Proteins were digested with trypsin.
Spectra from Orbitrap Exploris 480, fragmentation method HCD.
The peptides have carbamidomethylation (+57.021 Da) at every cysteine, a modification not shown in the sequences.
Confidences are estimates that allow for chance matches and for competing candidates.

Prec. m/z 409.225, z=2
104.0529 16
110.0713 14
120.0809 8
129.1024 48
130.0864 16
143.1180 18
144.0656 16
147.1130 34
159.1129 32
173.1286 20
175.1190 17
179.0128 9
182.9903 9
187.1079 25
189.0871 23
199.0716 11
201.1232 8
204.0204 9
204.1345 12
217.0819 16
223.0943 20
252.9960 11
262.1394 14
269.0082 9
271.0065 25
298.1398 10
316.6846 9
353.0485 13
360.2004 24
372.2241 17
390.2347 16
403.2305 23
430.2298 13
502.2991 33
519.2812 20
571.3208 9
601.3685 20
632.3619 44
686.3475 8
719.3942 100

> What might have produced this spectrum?
DTVVAQGK, 0.99

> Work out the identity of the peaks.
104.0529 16 unassigned
110.0713 14 unassigned
120.0809 8 unassigned
129.1024 48 y1-H2O
130.0864 16 y1-NH3
143.1180 18 unassigned
144.0656 16 unassigned
147.1130 34 y1
159.1129 32 unassigned
173.1286 20 unassigned
175.1190 17 unassigned
179.0128 9 unassigned
182.9903 9 unassigned
187.1079 25 y2-NH3
189.0871 23 a2
199.0716 11 b2-H2O
201.1232 8 unassigned
204.0204 9 unassigned
204.1345 12 y2
217.0819 16 b2
223.0943 20 unassigned
252.9960 11 unassigned
262.1394 14 unassigned
269.0082 9 unassigned
271.0065 25 unassigned
298.1398 10 b3-H2O
316.6846 9 unassigned
353.0485 13 unassigned
360.2004 24 unassigned
372.2241 17 unassigned
390.2347 16 unassigned
403.2305 23 y4
430.2298 13 unassigned
502.2991 33 y5
519.2812 20 unassigned
571.3208 9 unassigned
601.3685 20 y6
632.3619 44 unassigned
686.3475 8 unassigned
719.3942 100 unassigned

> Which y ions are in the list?
y1, y2, y4, y5 and y6.

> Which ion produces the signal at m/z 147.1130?
The m/z 147.1130 peak is y1, meaning the last residue (K), charge 1+.